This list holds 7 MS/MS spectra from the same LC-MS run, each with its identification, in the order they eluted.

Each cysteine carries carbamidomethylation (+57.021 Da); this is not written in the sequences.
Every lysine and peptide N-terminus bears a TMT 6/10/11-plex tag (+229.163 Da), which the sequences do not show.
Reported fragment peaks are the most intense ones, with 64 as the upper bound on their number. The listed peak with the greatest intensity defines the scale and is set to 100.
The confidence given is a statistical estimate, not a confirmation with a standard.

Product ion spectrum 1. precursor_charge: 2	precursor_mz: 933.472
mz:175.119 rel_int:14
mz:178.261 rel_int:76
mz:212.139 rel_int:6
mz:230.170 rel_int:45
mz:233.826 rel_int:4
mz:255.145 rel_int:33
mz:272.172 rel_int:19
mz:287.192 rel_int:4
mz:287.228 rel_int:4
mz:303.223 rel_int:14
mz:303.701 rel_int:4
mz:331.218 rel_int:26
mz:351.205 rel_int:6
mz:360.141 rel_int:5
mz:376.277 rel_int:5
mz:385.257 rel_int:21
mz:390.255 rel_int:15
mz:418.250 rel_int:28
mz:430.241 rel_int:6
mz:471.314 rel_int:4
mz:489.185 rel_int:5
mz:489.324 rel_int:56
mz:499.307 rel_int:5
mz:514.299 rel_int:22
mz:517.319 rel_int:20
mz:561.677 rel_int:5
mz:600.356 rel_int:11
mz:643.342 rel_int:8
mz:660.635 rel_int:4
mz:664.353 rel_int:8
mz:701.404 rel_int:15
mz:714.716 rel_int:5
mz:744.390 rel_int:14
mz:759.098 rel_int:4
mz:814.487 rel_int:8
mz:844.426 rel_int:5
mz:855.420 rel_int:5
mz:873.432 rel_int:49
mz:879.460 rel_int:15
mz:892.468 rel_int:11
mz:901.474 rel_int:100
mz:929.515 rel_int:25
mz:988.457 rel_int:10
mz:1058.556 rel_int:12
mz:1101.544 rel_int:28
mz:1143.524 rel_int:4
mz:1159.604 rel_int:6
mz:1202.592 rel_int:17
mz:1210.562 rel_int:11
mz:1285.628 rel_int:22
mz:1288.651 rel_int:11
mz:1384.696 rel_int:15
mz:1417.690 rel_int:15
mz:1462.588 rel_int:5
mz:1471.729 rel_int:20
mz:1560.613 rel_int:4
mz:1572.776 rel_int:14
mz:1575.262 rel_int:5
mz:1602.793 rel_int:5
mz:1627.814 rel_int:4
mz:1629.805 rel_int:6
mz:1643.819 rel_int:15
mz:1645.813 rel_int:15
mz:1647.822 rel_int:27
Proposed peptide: TSVM[+15.9949]TLDETEELPR
Confidence in the match: confident
Annotation: 175.119 is y1; 272.172 is y2; 385.257 is y3; 514.299 is y4; 643.342 is y5; 744.390 is y6; 873.432 is y7; 988.457 is y8; 1101.544 is y9; 1202.592 is y10; 331.218 is b1; 418.250 is b2; 517.319 is b3; 664.353 is b4; 255.145 is y2-NH3; 855.420 is y7-H2O; 1285.628 is y11-CH4SO; 1384.696 is y12-CH4SO; 1471.729 is y13-CH4SO; 499.307 is b3-H2O; 600.356 is b4-CH4SO; 701.404 is b5-CH4SO; 814.487 is b6-CH4SO; 929.515 is b7-CH4SO; 1058.556 is b8-CH4SO; 1159.604 is b9-CH4SO; 1288.651 is b10-CH4SO; 1417.690 is b11-CH4SO; 303.223 is a1; 390.255 is a2; 489.324 is a3; 901.474 is parent-CH4SO²⁺; 360.141 is int. ETE; 489.185 is int. ETEE; 230.170 is cleaved tag

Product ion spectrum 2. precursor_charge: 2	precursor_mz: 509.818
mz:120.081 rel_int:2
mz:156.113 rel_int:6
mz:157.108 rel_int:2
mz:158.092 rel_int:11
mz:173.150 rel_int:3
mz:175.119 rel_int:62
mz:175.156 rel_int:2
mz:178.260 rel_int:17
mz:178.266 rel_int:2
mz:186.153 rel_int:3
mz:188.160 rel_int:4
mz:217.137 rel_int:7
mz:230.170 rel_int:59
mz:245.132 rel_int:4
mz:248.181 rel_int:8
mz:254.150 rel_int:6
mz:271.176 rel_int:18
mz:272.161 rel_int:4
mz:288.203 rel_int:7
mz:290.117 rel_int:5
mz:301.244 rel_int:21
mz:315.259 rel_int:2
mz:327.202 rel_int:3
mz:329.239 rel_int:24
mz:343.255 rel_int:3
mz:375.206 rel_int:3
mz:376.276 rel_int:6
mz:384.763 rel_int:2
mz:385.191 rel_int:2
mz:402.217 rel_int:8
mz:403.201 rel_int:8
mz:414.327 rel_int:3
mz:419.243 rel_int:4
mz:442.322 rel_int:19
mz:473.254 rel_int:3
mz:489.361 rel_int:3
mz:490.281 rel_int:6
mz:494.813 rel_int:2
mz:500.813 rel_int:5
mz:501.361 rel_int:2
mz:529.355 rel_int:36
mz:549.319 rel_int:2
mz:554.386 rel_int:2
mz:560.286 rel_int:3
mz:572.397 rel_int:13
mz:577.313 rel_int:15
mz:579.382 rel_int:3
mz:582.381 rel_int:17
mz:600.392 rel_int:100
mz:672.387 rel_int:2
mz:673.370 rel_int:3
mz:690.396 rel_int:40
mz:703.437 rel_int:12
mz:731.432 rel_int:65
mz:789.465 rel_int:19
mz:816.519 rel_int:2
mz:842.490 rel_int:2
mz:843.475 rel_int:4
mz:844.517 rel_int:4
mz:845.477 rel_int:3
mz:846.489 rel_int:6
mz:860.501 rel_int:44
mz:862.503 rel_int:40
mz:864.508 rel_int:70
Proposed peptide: VLSAMIR
Confidence in the match: confident
Annotation: 175.119 is y1; 288.203 is y2; 419.243 is y3; 490.281 is y4; 577.313 is y5; 690.396 is y6; 329.239 is b1; 442.322 is b2; 529.355 is b3; 600.392 is b4; 731.432 is b5; 844.517 is b6; 157.108 is y1-H2O; 158.092 is y1-NH3; 271.176 is y2-NH3; 402.217 is y3-NH3; 473.254 is y4-NH3; 560.286 is y5-NH3; 672.387 is y6-H2O; 673.370 is y6-NH3; 582.381 is b4-H2O; 301.244 is a1; 414.327 is a2; 501.361 is a3; 572.397 is a4; 703.437 is a5; 816.519 is a6; 500.813 is parent-H2O²⁺; 217.137 is int. MI-CO; 245.132 is int. MI; 254.150 is int. LSA-H2O; 272.161 is int. LSA; 290.117 is int. SAM; 403.201 is int. LSAM; 230.170 is cleaved tag

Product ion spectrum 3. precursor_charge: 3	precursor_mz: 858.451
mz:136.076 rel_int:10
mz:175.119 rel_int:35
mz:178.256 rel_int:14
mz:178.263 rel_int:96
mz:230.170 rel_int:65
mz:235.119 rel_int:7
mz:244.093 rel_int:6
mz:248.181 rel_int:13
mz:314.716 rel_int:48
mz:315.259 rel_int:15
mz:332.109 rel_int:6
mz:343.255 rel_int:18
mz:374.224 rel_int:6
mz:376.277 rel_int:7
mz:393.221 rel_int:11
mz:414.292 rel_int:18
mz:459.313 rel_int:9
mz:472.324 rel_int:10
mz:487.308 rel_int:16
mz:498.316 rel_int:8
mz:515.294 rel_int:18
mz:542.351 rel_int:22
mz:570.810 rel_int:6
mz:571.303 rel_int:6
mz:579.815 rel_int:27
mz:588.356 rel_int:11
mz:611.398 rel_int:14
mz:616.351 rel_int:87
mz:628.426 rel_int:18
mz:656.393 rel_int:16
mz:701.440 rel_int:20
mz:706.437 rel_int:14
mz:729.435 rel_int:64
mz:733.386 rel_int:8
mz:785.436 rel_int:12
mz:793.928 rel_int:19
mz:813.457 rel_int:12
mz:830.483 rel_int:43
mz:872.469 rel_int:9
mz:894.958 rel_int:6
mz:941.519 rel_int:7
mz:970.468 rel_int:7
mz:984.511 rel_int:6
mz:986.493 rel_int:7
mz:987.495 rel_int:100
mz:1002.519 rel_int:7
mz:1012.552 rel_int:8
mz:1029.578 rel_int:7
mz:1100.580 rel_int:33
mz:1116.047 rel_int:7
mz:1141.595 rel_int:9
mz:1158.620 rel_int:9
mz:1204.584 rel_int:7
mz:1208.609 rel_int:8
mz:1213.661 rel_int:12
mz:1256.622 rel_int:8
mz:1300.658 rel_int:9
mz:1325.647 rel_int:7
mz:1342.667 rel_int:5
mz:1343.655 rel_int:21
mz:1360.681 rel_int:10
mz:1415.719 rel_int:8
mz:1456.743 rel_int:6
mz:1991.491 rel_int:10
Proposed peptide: IAQNESDLISDEAQSDLALRR
Confidence in the match: confident
Annotation: 175.119 is y1; 628.426 is y5; 314.716 is y5²⁺; 830.483 is y7; 1029.578 is y9; 515.294 is y9²⁺; 1158.620 is y10; 579.815 is y10²⁺; 1360.681 is y12; 793.928 is y14²⁺; 894.958 is y16²⁺; 1116.047 is y20²⁺; 343.255 is b1; 414.292 is b2; 542.351 is b3; 656.393 is b4; 785.436 is b5; 872.469 is b6; 987.495 is b7; 1100.580 is b8; 1213.661 is b9; 1415.719 is b11; 498.316 is y4-NH3; 611.398 is y5-NH3; 813.457 is y7-NH3; 941.519 is y8-NH3; 1012.552 is y9-NH3; 1141.595 is y10-NH3; 570.810 is y10-H2O²⁺; 571.303 is y10-NH3²⁺; 1256.622 is y11-NH3; 1342.667 is y12-H2O; 1343.655 is y12-NH3; 1456.743 is y13-NH3; 970.468 is b7-NH3; 315.259 is a1; 244.093 is int. NE; 332.109 is int. ESD; 230.170 is cleaved tag

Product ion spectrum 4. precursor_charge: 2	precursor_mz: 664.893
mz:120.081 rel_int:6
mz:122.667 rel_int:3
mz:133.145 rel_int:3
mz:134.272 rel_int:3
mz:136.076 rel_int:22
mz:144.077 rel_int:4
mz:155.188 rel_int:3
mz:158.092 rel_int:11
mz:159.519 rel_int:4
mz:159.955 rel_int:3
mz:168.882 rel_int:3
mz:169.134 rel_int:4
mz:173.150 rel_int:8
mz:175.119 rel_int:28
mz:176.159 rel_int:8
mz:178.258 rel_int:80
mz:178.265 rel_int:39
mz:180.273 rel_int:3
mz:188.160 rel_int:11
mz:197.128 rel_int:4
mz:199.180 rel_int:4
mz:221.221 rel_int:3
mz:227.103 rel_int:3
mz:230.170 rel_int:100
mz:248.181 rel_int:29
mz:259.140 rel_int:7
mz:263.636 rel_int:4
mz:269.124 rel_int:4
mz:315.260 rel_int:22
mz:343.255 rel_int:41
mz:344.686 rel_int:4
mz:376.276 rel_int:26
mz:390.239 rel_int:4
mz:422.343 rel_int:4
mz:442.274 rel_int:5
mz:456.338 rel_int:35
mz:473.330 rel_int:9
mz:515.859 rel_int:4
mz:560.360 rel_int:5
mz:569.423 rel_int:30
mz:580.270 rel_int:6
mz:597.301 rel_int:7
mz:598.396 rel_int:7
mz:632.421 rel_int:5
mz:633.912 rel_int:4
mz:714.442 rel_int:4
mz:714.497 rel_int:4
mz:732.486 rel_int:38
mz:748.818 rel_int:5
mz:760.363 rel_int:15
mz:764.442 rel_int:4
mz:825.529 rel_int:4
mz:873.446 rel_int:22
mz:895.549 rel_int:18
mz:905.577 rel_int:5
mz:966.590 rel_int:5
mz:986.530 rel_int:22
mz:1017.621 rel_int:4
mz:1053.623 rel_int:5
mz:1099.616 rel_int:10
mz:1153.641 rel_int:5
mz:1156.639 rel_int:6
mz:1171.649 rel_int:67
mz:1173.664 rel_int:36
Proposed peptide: LLIYYASTR
Confidence in the match: confident
Annotation: 175.119 is y1; 597.301 is y5; 760.363 is y6; 873.446 is y7; 986.530 is y8; 343.255 is b1; 456.338 is b2; 569.423 is b3; 732.486 is b4; 895.549 is b5; 966.590 is b6; 1053.623 is b7; 158.092 is y1-NH3; 259.140 is y2-NH3; 580.270 is y5-NH3; 315.260 is a1; 390.239 is int. LIY; 136.076 is imm Y; 230.170 is cleaved tag

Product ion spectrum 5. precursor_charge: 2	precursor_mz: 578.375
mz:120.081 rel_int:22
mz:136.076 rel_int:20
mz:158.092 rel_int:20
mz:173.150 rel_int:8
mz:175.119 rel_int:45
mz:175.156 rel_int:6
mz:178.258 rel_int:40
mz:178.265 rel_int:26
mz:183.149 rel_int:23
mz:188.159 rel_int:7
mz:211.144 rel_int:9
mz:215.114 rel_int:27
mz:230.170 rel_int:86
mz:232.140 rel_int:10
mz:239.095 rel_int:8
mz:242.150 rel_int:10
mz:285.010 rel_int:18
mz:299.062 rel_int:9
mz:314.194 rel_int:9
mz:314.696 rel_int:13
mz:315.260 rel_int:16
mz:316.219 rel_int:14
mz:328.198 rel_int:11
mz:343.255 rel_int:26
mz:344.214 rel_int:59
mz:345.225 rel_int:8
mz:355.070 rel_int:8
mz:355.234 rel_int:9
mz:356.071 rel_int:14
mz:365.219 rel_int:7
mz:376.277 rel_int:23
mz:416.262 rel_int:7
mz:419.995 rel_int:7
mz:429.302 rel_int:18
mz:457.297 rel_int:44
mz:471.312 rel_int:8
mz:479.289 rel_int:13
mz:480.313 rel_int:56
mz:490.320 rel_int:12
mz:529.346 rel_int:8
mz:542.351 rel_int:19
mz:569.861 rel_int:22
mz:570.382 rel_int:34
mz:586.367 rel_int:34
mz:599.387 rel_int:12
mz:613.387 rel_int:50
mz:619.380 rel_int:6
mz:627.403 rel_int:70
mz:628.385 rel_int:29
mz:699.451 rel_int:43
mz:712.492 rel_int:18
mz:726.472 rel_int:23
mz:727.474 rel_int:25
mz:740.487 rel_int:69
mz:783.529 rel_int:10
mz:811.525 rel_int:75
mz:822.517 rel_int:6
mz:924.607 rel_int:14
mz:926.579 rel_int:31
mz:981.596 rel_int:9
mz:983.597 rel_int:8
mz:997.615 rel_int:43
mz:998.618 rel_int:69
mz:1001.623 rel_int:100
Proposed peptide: NLLGLALGR
Confidence in the match: confident
Annotation: 175.119 is y1; 232.140 is y2; 345.225 is y3; 416.262 is y4; 529.346 is y5; 586.367 is y6; 699.451 is y7; 344.214 is b1; 457.297 is b2; 570.382 is b3; 627.403 is b4; 740.487 is b5; 811.525 is b6; 924.607 is b7; 158.092 is y1-NH3; 215.114 is y2-NH3; 328.198 is y3-NH3; 316.219 is a1; 429.302 is a2; 712.492 is a5; 783.529 is a6; 569.861 is parent-NH3²⁺; 242.150 is int. GLA; 355.234 is int. LGLA; 230.170 is cleaved tag
Likely interfering peptide: GLAAALLLCQNK, charge 3, m/z 577.35; its peaks: 376.277 is y1; 471.312 is b3; 490.320 is y2; 542.351 is b4; 613.387 is b5; 726.472 is b6

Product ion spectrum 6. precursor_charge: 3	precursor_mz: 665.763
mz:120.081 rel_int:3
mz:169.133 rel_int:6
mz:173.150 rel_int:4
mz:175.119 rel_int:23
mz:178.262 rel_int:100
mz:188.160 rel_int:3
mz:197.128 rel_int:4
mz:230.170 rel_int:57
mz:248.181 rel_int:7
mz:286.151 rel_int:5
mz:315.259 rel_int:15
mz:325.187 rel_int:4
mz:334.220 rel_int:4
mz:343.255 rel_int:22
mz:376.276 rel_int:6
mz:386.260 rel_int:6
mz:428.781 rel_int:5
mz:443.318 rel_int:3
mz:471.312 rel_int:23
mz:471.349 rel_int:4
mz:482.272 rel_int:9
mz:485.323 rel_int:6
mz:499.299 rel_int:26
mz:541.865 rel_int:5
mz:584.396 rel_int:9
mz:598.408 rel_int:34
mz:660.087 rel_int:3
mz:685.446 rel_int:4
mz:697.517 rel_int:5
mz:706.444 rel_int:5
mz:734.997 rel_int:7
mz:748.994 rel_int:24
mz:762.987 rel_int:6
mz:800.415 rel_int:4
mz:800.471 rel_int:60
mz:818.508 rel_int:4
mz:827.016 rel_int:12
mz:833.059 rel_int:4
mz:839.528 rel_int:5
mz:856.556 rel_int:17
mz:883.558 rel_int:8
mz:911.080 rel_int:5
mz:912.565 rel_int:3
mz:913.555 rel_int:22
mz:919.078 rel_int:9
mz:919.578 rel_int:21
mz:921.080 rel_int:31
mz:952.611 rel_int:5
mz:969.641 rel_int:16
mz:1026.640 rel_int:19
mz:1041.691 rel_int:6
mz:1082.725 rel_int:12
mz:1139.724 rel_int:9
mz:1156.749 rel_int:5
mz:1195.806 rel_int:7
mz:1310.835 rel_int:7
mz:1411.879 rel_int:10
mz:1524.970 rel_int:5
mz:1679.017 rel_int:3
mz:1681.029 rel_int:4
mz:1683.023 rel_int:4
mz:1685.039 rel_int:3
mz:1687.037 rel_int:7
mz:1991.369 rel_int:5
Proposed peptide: LQLTDLLIKPVQR
Confidence in the match: confident
Annotation: 175.119 is y1; 499.299 is y4; 856.556 is y5; 428.781 is y5²⁺; 969.641 is y6; 485.323 is y6²⁺; 1082.725 is y7; 541.865 is y7²⁺; 1195.806 is y8; 598.408 is y8²⁺; 1310.835 is y9; 1411.879 is y10; 706.444 is y10²⁺; 1524.970 is y11; 762.987 is y11²⁺; 827.016 is y12²⁺; 343.255 is b1; 471.312 is b2; 584.396 is b3; 685.446 is b4; 800.471 is b5; 913.555 is b6; 1026.640 is b7; 1139.724 is b8; 748.994 is b9²⁺; 911.080 is b12²⁺; 286.151 is y2-NH3; 482.272 is y4-NH3; 839.528 is y5-NH3; 952.611 is y6-NH3; 818.508 is y12-NH3²⁺; 315.259 is a1; 443.318 is a2; 660.087 is parent-NH3³⁺; 169.133 is int. PV-CO; 197.128 is int. PV; 325.187 is int. PVQ; 471.349 is int. IK; 697.517 is int. LLIK; 230.170 is cleaved tag

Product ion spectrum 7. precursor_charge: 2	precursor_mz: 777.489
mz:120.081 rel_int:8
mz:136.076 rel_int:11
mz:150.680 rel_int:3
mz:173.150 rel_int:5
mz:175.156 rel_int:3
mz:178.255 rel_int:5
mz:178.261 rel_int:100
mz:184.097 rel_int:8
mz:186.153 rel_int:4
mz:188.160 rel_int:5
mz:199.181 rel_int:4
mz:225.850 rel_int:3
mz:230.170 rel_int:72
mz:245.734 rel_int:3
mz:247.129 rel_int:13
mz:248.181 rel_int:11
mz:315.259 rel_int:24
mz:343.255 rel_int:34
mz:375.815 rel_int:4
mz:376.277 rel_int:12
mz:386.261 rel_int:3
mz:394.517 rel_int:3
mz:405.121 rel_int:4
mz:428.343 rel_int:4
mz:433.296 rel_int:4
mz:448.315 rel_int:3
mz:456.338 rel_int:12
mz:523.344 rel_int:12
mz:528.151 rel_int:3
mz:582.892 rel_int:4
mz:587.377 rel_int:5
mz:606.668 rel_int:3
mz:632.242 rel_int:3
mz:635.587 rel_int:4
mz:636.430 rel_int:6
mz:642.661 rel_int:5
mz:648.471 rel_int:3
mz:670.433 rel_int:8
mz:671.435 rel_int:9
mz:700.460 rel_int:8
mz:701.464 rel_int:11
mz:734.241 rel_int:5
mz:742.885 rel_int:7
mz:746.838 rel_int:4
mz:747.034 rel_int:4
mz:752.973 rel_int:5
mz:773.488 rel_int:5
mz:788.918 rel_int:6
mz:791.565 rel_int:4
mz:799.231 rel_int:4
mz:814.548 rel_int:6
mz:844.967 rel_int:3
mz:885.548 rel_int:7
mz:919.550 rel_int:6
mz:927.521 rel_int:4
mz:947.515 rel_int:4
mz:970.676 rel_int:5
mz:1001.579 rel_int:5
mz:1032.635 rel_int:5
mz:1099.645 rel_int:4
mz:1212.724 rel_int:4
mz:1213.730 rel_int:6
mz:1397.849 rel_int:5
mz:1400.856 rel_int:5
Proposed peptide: IIVDTFLFK
Confidence in the match: confident
Annotation: 376.277 is y1; 523.344 is y2; 636.430 is y3; 343.255 is b1; 456.338 is b2; 670.433 is b4; 315.259 is a1; 428.343 is a2; 120.081 is imm F; 230.170 is cleaved tag

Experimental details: Sample organism: Cricetulus griseus. The sample: tmt channels: CHO-K1-IgG cells, CHL-YN-IgG cells, lung tissue (triplicates); fraction: 23. The peptides result from digestion with trypsin. Setup: Orbitrap Fusion Lumos, HCD.